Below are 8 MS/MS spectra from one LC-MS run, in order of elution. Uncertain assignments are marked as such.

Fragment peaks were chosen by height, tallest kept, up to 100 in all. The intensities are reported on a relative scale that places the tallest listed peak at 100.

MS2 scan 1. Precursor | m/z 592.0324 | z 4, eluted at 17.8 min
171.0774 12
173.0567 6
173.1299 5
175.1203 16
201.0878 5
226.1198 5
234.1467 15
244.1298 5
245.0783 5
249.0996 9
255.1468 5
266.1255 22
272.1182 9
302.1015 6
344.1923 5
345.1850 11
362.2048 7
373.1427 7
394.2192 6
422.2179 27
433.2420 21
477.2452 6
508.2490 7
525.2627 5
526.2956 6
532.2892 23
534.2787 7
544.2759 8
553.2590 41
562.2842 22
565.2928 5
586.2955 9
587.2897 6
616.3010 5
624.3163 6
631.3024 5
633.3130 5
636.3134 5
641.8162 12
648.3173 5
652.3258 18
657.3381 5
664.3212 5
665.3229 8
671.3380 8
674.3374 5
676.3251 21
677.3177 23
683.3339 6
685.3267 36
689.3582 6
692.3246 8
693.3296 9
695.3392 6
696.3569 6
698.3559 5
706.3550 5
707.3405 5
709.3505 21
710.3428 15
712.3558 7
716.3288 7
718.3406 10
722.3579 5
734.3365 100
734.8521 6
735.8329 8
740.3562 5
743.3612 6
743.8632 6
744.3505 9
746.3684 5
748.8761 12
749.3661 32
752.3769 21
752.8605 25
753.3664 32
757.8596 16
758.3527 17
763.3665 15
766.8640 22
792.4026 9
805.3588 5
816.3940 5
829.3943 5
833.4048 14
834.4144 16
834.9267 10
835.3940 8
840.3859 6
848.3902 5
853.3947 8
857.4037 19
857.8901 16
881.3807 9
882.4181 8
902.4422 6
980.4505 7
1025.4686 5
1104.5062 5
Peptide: unknown

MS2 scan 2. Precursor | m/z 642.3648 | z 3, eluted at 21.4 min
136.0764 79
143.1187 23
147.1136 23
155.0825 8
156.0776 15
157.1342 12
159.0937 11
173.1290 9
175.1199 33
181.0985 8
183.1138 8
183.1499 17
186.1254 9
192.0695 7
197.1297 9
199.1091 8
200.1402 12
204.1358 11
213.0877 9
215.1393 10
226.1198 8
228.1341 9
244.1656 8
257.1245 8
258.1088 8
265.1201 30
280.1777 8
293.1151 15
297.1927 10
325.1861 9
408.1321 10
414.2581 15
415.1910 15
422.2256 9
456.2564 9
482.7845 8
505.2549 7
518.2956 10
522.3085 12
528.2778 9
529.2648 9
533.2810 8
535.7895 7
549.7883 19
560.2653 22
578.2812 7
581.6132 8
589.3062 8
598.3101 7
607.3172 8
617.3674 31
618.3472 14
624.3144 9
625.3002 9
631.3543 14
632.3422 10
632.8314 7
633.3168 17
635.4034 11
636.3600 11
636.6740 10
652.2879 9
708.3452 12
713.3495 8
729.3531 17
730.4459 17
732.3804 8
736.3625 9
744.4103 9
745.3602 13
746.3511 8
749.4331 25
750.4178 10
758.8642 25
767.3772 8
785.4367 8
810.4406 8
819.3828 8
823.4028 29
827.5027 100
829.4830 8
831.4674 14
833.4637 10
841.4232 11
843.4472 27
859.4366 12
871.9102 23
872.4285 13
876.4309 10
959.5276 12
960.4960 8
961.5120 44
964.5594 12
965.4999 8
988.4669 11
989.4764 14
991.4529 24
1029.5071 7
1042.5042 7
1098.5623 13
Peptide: K[Methyl]HLEINPDHPIVETLR (0.90)
Labelled peaks:
m/z 175.12: y1
m/z 518.30: y4
m/z 617.37: y5
m/z 730.45: y6
m/z 827.50: y7
m/z 414.26: y7(2+)
m/z 964.56: y8
m/z 482.78: y8(2+)
m/z 280.18: b2
m/z 522.31: b4
m/z 749.43: b6
m/z 961.51: b8
m/z 1098.56: b9
m/z 549.79: b9(2+)
m/z 598.31: b10(2+)
m/z 186.13: y3-H2O(2+)
m/z 589.31: b10-H2O(2+)
m/z 810.44: b14-H2O(2+)
m/z 636.36: precursor-H2O(3+)
m/z 325.19: internal-INP

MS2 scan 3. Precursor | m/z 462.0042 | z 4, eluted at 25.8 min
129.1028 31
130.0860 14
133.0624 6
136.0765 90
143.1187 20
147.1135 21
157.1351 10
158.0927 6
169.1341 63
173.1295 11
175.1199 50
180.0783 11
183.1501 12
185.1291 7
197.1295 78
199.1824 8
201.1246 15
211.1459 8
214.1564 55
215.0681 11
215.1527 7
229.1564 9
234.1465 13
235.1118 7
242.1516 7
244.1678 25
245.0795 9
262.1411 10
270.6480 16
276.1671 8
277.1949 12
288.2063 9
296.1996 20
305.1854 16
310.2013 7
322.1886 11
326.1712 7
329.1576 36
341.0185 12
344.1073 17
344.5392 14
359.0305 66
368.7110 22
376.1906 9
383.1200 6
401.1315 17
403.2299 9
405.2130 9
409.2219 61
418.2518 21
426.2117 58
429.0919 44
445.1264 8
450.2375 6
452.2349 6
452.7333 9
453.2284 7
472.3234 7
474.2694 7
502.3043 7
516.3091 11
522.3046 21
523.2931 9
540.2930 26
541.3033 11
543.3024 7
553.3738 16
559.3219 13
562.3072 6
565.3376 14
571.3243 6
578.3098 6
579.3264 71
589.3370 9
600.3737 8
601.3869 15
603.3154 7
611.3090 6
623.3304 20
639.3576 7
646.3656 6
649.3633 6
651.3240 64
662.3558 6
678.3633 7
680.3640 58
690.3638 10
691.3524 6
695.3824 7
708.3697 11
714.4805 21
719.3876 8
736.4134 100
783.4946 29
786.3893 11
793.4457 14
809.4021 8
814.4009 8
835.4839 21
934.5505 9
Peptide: [Carbamidomethyl]-RDPPQYPVVPVHLDR (0.70); alternatively something unlisted (0.30)
Labelled peaks:
m/z 175.12: y1
m/z 403.23: y3
m/z 540.29: y4
m/z 270.65: y4(2+)
m/z 639.36: y5
m/z 736.41: y6
m/z 368.71: y6(2+)
m/z 835.48: y7
m/z 934.55: y8
m/z 516.31: y9(2+)
m/z 344.54: y9(3+)
m/z 329.16: b2
m/z 426.21: b3
m/z 651.32: b5
m/z 158.09: y1-NH3
m/z 719.39: y6-NH3
m/z 623.33: a5
m/z 296.20: internal-PVV
m/z 136.08: Y immonium

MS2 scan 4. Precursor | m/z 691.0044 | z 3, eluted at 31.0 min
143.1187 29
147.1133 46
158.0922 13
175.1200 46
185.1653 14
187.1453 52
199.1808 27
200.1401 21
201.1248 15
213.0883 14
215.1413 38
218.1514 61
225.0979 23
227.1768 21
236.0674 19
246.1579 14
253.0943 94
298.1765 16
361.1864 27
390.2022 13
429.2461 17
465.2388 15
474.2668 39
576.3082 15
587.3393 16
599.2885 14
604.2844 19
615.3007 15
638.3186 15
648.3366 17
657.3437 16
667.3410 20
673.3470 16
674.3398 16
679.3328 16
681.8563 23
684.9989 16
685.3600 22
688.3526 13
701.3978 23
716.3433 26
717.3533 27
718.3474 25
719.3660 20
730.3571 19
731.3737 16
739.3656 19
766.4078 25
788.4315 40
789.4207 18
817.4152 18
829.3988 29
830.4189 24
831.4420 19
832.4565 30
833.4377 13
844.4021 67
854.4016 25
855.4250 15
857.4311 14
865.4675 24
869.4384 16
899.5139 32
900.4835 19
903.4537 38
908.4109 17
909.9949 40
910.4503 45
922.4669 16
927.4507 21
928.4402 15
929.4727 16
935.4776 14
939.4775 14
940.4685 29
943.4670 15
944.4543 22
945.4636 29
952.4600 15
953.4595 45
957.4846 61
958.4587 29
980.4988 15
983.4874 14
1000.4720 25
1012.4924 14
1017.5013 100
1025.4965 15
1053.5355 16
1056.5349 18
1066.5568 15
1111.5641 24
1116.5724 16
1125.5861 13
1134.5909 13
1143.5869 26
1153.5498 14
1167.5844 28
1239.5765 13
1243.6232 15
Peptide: DHGETAFAVYDK[Methyl]FSVGDAK (0.80); alternatively DHGETAFAVYD[Methyl]KFSVGDAK (0.05); alternatively something unlisted (0.15)
Positional isomers that this scan does not fully resolve.
Labelled peaks, taking the likeliest candidate:
m/z 147.11: y1
m/z 218.15: y2
m/z 390.20: y4
m/z 576.31: y6
m/z 865.47: y8
m/z 980.50: y9
m/z 1143.59: y10
m/z 657.34: y12(2+)
m/z 766.41: y14(2+)
m/z 253.09: b2
m/z 200.14: y2-H2O
m/z 201.12: y2-NH3
m/z 1125.59: y10-H2O
m/z 648.34: y12-H2O(2+)
m/z 225.10: a2
m/z 685.00: precursor-H2O(3+)

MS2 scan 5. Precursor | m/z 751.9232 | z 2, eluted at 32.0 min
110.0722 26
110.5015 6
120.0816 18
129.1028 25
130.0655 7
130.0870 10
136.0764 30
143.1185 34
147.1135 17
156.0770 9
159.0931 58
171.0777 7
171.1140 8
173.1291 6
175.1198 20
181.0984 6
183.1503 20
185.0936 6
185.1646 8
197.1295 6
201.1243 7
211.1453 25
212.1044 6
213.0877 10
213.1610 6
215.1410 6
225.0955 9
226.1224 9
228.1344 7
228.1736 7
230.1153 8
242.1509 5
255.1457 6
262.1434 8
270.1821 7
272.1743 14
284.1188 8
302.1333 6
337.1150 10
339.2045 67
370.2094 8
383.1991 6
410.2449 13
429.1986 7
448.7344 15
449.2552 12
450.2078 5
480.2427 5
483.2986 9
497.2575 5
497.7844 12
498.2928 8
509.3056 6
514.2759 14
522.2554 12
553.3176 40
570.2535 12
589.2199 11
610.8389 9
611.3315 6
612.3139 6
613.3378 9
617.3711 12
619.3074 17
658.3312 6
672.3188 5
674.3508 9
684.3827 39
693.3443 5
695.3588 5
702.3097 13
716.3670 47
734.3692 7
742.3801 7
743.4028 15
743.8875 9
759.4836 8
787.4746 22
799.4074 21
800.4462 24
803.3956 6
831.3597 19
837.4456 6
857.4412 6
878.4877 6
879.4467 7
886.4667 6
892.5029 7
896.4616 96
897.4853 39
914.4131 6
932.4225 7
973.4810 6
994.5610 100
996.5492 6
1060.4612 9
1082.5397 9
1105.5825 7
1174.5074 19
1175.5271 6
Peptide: LK[Methyl]VFDGIPPPYDK (0.30); alternatively LKVFD[Methyl]GIPPPYDK (0.10); alternatively something unlisted (0.60)
Positional isomers that this scan does not fully resolve.
Labelled peaks, taking the likeliest candidate:
m/z 147.11: y1
m/z 262.14: y2
m/z 522.26: y4
m/z 619.31: y5
m/z 716.37: y6
m/z 886.47: y8
m/z 617.37: b5
m/z 787.47: b7
m/z 129.10: y1-H2O
m/z 130.09: y1-NH3
m/z 759.48: a7
m/z 743.40: precursor-NH3(2+)
m/z 120.08: F immonium
m/z 136.08: Y immonium

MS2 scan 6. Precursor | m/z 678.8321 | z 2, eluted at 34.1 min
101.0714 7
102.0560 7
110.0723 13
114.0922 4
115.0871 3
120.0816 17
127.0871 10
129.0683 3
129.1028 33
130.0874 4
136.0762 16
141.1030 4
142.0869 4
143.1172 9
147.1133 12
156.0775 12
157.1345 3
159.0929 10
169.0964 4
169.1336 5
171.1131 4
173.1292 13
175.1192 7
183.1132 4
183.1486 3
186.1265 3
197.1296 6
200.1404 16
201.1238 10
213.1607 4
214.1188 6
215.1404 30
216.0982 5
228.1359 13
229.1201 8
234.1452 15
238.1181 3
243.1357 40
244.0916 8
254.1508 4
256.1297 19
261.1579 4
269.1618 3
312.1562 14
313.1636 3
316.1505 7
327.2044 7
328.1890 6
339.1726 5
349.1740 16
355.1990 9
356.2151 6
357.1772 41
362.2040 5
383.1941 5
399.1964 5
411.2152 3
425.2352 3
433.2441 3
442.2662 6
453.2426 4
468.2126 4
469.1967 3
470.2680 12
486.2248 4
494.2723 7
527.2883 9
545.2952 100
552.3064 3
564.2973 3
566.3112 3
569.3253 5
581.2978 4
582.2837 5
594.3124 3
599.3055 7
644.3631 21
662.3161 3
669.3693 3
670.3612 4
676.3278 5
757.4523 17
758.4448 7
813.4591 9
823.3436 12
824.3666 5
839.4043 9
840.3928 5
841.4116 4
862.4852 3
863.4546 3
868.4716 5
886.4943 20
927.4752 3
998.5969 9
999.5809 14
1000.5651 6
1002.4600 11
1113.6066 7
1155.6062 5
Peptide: [Formyl]-INVYYNEATGGK (0.40); alternatively something unlisted (0.60)
Labelled peaks:
m/z 147.11: y1
m/z 261.16: y3
m/z 362.20: y4
m/z 433.24: y5
m/z 676.33: y7
m/z 839.40: y8
m/z 1002.46: y9
m/z 142.09: b1
m/z 256.13: b2
m/z 355.20: b3
m/z 129.10: y1-H2O
m/z 130.09: y1-NH3
m/z 186.13: y2-H2O
m/z 238.12: b2-H2O
m/z 114.09: a1
m/z 228.14: a2
m/z 327.20: a3
m/z 102.06: E immonium
m/z 136.08: Y immonium

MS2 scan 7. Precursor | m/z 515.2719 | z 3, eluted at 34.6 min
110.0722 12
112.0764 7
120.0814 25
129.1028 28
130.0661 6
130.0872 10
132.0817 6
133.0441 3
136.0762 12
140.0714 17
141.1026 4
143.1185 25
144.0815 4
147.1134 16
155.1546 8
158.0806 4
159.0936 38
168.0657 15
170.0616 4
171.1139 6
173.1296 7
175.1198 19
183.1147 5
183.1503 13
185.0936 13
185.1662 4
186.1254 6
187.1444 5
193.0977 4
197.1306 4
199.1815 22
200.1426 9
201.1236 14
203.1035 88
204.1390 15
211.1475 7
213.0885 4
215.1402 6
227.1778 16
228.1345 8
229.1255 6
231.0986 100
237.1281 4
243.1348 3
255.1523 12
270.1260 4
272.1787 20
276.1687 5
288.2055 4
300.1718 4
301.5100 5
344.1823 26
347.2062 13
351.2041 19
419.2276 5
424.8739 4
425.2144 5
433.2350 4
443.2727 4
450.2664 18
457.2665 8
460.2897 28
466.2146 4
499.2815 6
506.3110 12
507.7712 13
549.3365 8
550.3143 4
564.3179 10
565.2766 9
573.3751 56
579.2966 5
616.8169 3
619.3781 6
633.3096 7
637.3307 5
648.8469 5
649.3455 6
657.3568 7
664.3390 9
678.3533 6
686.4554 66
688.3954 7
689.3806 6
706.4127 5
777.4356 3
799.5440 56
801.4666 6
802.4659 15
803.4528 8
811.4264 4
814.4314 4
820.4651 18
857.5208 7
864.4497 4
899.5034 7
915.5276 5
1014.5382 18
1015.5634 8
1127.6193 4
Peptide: TEWLDGK[Formyl]HVVFGK (0.90)
Labelled peaks:
m/z 147.11: y1
m/z 351.20: y3
m/z 450.27: y4
m/z 549.34: y5
m/z 899.50: y8
m/z 1014.54: y9
m/z 507.77: y9(2+)
m/z 1127.62: y10
m/z 564.32: y10(2+)
m/z 657.36: y11(2+)
m/z 231.10: b2
m/z 129.10: y1-H2O
m/z 130.09: y1-NH3
m/z 186.13: y2-H2O
m/z 648.85: y11-NH3(2+)
m/z 213.09: b2-H2O
m/z 203.10: a2
m/z 110.07: H immonium
m/z 120.08: F immonium
m/z 159.09: W immonium
m/z 649.35: y11-NH3(2+) M+1

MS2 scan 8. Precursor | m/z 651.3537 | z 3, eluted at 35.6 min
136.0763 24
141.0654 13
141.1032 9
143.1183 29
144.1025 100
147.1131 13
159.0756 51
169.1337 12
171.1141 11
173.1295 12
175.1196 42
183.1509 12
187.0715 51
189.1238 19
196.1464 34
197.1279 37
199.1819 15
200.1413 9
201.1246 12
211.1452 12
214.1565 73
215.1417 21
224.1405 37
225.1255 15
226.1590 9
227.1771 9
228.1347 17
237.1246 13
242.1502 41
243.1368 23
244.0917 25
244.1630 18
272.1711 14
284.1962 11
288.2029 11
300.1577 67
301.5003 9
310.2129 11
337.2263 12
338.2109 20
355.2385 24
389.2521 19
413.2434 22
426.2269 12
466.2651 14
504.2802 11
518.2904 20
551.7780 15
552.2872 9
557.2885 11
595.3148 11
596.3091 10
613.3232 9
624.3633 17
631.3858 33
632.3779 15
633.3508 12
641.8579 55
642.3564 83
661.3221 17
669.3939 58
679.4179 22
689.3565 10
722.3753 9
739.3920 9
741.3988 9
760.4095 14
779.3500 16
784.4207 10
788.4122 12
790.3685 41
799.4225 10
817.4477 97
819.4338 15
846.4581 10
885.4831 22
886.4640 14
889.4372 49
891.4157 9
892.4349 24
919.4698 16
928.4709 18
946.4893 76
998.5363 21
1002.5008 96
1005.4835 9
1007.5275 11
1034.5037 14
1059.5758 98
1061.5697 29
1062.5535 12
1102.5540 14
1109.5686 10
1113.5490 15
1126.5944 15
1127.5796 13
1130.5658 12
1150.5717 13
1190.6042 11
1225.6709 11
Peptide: DAGEGLLAVQITDPEGK[Methyl]PK (0.55); alternatively DAGEGLLAVQITDPE[Methyl]GKPK (0.30)
Positional isomers that this scan does not fully resolve.
Labelled peaks, taking the likeliest candidate:
m/z 147.11: y1
m/z 244.16: y2
m/z 669.39: y6
m/z 784.42: y7
m/z 885.48: y8
m/z 998.54: y9
m/z 1126.59: y10
m/z 1225.67: y11
m/z 187.07: b2
m/z 244.09: b3
m/z 1109.57: y10-NH3
m/z 846.46: y16-NH3(2+)
m/z 159.08: a2

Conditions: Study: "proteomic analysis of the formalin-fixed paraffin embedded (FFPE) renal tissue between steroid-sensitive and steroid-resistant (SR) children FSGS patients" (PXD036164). The specimen is from Homo sapiens. Conditions of this sample: material: kidney biopsy, formalin-fixed paraffin-embedded; clinical group: focal segmental glomerulosclerosis (children). The protease used was trypsin. MS/MS on Q Exactive HF, fragmentation by HCD.